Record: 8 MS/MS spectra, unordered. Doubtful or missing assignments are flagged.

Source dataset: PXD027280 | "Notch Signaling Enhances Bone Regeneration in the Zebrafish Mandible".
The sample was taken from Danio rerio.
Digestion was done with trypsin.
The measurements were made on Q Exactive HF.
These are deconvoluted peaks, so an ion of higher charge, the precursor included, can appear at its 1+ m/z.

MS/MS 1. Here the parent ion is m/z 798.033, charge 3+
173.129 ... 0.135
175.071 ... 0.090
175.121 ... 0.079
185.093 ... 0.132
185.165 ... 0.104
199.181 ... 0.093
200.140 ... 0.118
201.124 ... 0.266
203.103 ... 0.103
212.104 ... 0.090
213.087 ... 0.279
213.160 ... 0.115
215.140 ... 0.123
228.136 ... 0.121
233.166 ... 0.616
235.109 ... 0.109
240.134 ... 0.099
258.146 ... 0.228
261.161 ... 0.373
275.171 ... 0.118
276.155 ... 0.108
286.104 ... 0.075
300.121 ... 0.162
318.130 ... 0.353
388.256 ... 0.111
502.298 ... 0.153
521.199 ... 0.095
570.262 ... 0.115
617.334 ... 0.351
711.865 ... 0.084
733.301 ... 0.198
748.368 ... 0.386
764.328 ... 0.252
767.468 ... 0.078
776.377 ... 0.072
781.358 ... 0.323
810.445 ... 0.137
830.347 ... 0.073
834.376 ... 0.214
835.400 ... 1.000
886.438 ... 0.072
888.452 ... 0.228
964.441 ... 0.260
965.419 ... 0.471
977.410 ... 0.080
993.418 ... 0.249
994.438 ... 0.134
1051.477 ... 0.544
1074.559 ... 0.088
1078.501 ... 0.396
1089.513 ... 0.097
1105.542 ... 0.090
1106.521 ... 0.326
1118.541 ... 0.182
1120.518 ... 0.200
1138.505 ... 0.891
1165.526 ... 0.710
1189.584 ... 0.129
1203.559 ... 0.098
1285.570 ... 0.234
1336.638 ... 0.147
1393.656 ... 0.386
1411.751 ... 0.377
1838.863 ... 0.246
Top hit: FIYENNPDLFSSESMDNLQK as its M+1 isotope
Estimated confidence: very high, 99%
Next best: none close
Order taken from the database: F1-I2, Y3-N6, P7-D8, Q19-K20
Annotation: 175.071 internal-SS | 185.093 internal-PD-CO | 200.140 internal-NL-CO | 212.104 internal-NP | 213.087 internal-PD | 228.136 internal-NL | 233.166 a2 | 235.109 internal-FS | 258.146 y2-NH3 | 261.161 b2 | 275.171 y2 | 388.256 y3 | 502.298 y4 | 521.199 internal-YENN | 617.334 y5 | 748.368 y6 | 764.328 b6-NH3 | 781.358 b6 | 835.400 y7 | 964.441 y8 | 993.418 b8 | 1051.477 y9 | 1106.521 b9 | 1138.505 y10 | 1285.570 y11

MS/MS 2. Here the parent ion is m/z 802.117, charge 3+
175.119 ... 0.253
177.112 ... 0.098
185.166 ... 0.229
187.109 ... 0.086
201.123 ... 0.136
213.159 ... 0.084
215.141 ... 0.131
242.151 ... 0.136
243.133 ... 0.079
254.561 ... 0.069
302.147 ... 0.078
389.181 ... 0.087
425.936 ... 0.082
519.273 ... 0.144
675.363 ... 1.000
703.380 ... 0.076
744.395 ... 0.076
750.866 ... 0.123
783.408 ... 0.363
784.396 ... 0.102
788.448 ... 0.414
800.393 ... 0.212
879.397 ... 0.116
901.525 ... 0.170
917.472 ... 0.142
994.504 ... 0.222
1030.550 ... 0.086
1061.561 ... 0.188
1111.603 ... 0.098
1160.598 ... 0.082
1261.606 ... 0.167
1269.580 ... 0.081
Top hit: LVPLSQYVGTALVC[Carbamidomethyl]LLGVAC[Carbamidomethyl]LR as its M+2 isotope
Estimated confidence: high, 90%
Next best: none close
Order taken from the database: L1-V2, P3-V13, G17-V18, A19-L21
Annotation: 175.119 y1 | 185.166 a2 | 201.123 internal-LS | 213.159 b2 | 519.273 y4 | 675.363 y6 | 788.448 y7 | 901.525 y8 | 1061.561 y9 | 1111.603 b11-H2O

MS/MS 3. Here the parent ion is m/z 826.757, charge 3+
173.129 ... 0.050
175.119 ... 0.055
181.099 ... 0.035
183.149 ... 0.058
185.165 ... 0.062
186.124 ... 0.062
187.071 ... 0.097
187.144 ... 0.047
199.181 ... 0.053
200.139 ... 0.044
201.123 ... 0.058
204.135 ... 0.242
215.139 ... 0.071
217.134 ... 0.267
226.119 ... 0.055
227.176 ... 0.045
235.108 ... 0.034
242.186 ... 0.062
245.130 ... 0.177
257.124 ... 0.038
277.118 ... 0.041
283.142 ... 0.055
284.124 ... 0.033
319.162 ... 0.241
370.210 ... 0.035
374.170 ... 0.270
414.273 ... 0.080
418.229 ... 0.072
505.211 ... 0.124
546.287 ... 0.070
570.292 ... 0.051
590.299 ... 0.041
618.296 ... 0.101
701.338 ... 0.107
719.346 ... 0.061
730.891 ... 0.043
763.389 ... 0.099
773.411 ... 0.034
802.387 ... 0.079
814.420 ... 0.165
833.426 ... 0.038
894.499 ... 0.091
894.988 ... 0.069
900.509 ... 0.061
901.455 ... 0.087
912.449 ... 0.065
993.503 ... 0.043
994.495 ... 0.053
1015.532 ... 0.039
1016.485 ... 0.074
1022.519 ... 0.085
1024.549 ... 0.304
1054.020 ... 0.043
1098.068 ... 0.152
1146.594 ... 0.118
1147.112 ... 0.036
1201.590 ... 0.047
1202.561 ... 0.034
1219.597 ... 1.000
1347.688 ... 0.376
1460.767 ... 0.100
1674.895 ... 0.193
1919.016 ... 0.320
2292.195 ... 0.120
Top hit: GEPFEMLTIIKPEGYQVQVN[Deamidated]GK
Estimated confidence: very high, 99%
Next best: none close
Order taken from the database: G1-E2, T8-I9, P12-E13, G14-Y15, Q16-V17, G21-K22
Annotation: 186.124 y2-H2O | 187.071 b2 | 187.144 internal-LT-CO | 199.181 internal-II-CO | 204.135 y2 | 215.139 internal-LT | 217.134 internal-PF-CO | 227.176 internal-II | 242.186 internal-IK | 245.130 internal-PF | 277.118 internal-FE | 284.124 b3 | 319.162 y3 | 374.170 internal-EPF | 418.229 y4 | 505.211 internal-PFEM | 546.287 y5 | 618.296 internal-PFEML | 719.346 internal-PFEMLT | 730.891 y13^2 | 763.389 b14-NH3^2 | 773.411 y7 | 894.499 y16^2 | 993.503 y9 | 1015.532 y18-H2O^2 | 1022.519 b18-NH3^2 | 1024.549 y18^2 | 1098.068 y19^2 | 1146.594 y20^2 | 1201.590 y11-H2O | 1202.561 y11-NH3 | 1219.597 y11 | 1347.688 y12 | 1460.767 y13 | 1674.895 y15 | 1919.016 y17 | 2292.195 y20

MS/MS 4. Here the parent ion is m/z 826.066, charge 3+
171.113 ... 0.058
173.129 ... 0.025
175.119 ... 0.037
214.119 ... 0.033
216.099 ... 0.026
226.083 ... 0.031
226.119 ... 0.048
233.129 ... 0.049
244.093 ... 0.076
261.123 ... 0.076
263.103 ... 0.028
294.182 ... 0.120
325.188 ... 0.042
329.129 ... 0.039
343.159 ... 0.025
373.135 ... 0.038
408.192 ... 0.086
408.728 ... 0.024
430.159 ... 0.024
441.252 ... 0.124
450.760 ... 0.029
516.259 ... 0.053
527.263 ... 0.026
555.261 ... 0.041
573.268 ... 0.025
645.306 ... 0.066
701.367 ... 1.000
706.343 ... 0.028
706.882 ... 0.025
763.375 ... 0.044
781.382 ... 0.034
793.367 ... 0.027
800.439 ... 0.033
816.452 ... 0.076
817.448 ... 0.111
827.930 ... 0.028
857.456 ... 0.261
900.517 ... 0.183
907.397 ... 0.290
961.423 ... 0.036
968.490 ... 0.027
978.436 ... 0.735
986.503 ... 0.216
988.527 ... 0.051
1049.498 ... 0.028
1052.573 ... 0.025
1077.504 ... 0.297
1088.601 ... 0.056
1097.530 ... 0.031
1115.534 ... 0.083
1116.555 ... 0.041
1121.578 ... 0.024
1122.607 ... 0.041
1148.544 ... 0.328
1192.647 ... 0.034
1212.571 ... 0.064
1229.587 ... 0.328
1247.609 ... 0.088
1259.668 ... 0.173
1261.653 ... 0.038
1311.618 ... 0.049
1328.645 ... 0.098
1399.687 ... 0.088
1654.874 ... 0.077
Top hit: C[Carbamidomethyl]K[Carbamidomethyl]GIEFDAVAVNEEGVPYFFK
Estimated confidence: low, 40%
Next best: [Carbamidomethyl]-C[Carbamidomethyl]KGIEFDAVAVNEEGVPYFFK [very low, 30%]
Annotation (top candidate): 171.113 internal-GI | 214.119 internal-VN | 216.099 internal-NE-CO | 226.083 internal-NE-H2O | 233.129 internal-PY-CO | 244.093 internal-NE | 261.123 internal-PY | 263.103 internal-FD | 294.182 y2 | 329.129 b2-NH3 | 343.159 internal-VNE | 373.135 internal-NEE | 408.192 internal-PYF | 430.159 internal-NEEG | 441.252 y3 | 516.259 b4 | 555.261 internal-PYFF | 645.306 b5 | 701.367 y5 | 800.439 y6 | 857.456 y7 | 907.397 b7 | 968.490 y8-H2O | 978.436 b8 | 986.503 y8 | 1077.504 b9 | 1097.530 y9-H2O | 1115.534 y9 | 1148.544 b10 | 1212.571 y10-NH3 | 1229.587 y10 | 1247.609 b11 | 1311.618 y11-NH3 | 1328.645 y11 | 1399.687 y12

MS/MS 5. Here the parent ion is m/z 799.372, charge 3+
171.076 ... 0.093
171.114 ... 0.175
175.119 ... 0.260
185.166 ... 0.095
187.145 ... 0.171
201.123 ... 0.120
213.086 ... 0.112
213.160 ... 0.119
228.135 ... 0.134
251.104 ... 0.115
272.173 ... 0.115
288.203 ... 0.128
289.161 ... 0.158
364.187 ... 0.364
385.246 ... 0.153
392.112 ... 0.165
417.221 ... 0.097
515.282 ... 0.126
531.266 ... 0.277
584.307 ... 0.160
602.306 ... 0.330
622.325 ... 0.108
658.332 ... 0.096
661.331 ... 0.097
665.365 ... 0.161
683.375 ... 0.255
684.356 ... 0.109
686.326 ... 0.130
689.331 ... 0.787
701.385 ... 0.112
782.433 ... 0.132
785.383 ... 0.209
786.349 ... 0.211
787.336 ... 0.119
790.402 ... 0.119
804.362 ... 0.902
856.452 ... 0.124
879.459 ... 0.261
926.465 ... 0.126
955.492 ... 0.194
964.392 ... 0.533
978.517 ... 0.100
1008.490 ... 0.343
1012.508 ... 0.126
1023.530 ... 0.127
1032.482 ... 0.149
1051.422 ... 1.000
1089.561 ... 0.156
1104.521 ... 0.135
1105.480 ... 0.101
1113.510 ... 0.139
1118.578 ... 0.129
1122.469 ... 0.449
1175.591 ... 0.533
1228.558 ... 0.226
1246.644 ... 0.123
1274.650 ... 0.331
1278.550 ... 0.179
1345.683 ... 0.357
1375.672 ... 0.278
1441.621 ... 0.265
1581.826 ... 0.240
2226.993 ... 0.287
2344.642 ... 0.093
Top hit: GLYTNIH[Carbamidomethyl]VYGVASC[Carbamidomethyl]DSANQNR
Estimated confidence: low, 60%
Next best: [Carbamidomethyl]-GLYTNIHVYGVASC[Carbamidomethyl]DSANQNR [very low, 5%]
Annotation (top candidate): 171.114 b2 | 175.119 y1 | 228.135 internal-NI | 289.161 y2 | 417.221 y3 | 531.266 y4 | 602.306 y5 | 689.331 y6 | 786.349 y7-H2O | 787.336 y7-NH3 | 804.362 y7 | 955.492 b8 | 964.392 y8 | 1051.422 y9 | 1113.510 y19^2 | 1118.578 b9 | 1122.469 y10 | 1175.591 b10 | 1274.650 b11 | 1278.550 y12 | 1345.683 b12 | 1441.621 y13

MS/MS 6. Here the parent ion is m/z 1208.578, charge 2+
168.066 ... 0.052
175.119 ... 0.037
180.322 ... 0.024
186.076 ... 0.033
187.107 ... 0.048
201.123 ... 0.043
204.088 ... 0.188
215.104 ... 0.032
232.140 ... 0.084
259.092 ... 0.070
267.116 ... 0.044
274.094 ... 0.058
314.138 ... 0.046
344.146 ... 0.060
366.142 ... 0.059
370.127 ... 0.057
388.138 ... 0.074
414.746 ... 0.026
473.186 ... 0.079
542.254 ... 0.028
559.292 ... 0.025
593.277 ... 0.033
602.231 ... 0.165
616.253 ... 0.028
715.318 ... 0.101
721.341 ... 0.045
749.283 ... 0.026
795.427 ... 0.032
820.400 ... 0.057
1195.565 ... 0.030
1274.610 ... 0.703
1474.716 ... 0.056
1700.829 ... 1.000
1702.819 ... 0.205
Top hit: DVEEELPESLPEEVVQSEETK as its M+1 isotope
Estimated confidence: high, 90%
Next best: none close
Order taken from the database: D1-V2, P7-E8, S9-L10, P11-V14, S17-K21
Annotation: 187.107 a2 | 201.123 internal-SL | 215.104 b2 | 259.092 internal-EE | 344.146 b3 | 370.127 internal-EEE-H2O | 388.138 internal-EEE | 473.186 b4 | 593.277 y5 | 602.231 b5 | 715.318 b6 | 721.341 y6 | 820.400 y7 | 1274.610 y11 | 1474.716 y13 | 1700.829 y15

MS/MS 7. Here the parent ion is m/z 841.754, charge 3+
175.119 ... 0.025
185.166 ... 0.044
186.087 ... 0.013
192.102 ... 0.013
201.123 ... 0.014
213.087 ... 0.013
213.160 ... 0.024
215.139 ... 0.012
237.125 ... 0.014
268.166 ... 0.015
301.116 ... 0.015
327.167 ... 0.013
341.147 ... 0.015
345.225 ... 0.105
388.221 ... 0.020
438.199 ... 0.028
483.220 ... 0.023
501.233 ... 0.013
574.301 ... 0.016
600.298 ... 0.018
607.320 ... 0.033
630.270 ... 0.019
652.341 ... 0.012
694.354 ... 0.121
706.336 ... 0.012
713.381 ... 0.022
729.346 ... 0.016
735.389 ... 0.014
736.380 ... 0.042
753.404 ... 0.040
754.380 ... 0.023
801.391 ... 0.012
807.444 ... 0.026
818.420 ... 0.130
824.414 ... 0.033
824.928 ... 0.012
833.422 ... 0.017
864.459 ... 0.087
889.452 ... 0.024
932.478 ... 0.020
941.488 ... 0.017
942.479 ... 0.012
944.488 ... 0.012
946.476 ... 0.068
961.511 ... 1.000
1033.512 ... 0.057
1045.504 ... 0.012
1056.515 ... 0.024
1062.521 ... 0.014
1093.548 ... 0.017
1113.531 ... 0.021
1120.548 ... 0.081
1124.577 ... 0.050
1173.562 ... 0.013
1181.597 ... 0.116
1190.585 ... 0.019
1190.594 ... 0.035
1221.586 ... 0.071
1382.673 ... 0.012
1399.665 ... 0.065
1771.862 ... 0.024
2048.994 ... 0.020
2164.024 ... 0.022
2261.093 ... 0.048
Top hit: VLN[Deamidated]GQSIEVDGTQGYPGLSFDGIR
Estimated confidence: high, 90%
Next best: none close
Order taken from the database: V1-L2, N3-S6, E8-V9, T12-Q13, F20-D21, G22-I23
Annotation: 175.119 y1 | 185.166 a2 | 186.087 internal-GQ | 201.123 internal-SI | 213.160 b2 | 268.166 internal-PGL | 301.116 internal-N[Deamidated]GQ | 345.225 y3 | 600.298 b6 | 607.320 y5 | 694.354 y6 | 713.381 b7 | 807.444 y7 | 824.414 b8-H2O | 864.459 y8 | 941.488 b9 | 944.488 y9-NH3 | 961.511 y9 | 1056.515 b10 | 1113.531 b11 | 1124.577 y10 | 1181.597 y11 | 1399.665 b14

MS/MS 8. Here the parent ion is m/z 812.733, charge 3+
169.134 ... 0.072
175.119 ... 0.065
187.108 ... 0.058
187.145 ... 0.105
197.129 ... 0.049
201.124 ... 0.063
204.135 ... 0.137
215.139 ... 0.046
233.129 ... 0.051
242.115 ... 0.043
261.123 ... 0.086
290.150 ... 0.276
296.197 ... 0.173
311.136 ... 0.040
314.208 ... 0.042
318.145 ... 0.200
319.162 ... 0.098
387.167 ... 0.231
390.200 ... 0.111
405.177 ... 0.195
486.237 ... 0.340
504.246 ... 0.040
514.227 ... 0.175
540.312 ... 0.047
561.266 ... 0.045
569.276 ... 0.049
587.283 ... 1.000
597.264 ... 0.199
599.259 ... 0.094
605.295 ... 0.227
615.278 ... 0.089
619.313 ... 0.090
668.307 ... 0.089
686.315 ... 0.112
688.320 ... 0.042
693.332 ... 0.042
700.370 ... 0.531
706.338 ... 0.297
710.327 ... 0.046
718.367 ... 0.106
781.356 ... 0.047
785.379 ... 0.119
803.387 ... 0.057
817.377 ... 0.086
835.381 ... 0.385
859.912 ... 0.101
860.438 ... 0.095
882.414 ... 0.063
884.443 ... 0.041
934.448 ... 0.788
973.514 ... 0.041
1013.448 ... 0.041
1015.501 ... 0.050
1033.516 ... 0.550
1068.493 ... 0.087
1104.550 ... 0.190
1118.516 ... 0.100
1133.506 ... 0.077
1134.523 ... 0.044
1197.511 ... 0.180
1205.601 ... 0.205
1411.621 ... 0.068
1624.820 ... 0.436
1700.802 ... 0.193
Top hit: [Carbamidomethyl]-PYSVTLPGSSGQTAVVESTQADGK
Estimated confidence: moderate, 70%
Next best: none close
Annotation: 187.108 y2-NH3 | 187.145 internal-TL-CO | 197.129 internal-TL-H2O | 201.124 internal-VT | 204.135 y2 | 215.139 internal-TL | 242.115 internal-PGS | 290.150 a2 | 296.197 internal-VTL-H2O | 314.208 internal-VTL | 318.145 b2 | 319.162 y3 | 387.167 b3-H2O | 390.200 y4 | 405.177 b3 | 486.237 b4-H2O | 504.246 b4 | 514.227 internal-PGSSGQ | 587.283 b5-H2O | 605.295 b5 | 619.313 y6 | 688.320 y7-H2O | 700.370 b6-H2O | 706.338 y7 | 817.377 y8-H2O | 835.381 y8 | 859.912 y18^2 | 934.448 y9 | 1015.501 y10-H2O | 1033.516 y10 | 1104.550 y11 | 1205.601 y12 | 1700.802 y18-H2O